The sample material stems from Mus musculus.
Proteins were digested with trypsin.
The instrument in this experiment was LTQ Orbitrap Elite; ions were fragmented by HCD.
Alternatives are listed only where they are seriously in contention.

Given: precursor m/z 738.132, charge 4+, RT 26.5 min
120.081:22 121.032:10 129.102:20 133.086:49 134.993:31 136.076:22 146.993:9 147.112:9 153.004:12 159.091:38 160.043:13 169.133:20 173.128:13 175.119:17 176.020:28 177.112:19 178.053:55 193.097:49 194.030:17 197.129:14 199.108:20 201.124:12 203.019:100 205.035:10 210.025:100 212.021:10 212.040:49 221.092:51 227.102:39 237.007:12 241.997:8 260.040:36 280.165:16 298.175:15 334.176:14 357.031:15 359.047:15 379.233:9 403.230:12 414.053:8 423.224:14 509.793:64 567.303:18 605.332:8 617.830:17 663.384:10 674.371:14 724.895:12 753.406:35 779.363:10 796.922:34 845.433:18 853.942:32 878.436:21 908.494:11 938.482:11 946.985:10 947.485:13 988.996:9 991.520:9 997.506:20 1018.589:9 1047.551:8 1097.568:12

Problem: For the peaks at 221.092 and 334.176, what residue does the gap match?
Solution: That is a gap of 113.084, so it matches leucine or isoleucine (L/I) (residue mass 113.084).

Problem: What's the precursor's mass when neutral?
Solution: 2948.499 Da = 4 × (m/z − 1.00728).

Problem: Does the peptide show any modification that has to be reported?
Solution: Yes; deamidation on N18.

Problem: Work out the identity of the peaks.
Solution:
F immonium: 120.081
Y immonium: 136.076
W immonium: 159.091
y1: 175.119
a2: 193.097
b2: 221.092
int. PVT-18: 280.165
int. PVT: 298.175
b3: 334.176
int. PEPV: 423.224
y9(2+): 509.793
y10(2+): 567.303
y11(2+): 617.830
y12(2+): 674.371
y13(2+): 724.895
y14(2+): 753.406
y15(2+): 796.922
y16-17(2+): 845.433
y16(2+): 853.942
y17(2+): 946.985
y17(2+) 13C: 947.485
y18-17(2+): 988.996
y18(2+): 997.506
y20(2+): 1097.568

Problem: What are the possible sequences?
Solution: GYLPEPVTVTWNSGTLTN(+0.98)GVRTFPSVR
How sure: firm
Lower-ranked matches: n/a

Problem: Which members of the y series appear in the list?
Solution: y1, y9, y10, y11, y12, y13, y14, y15, y16, y17, y18 and y20.

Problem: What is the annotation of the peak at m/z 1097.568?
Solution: Assignment for m/z 1097.568: y20(2+), i.e. the last 20 residues (TVTWNSGTLTNGVRTFPSVR), charge 2+.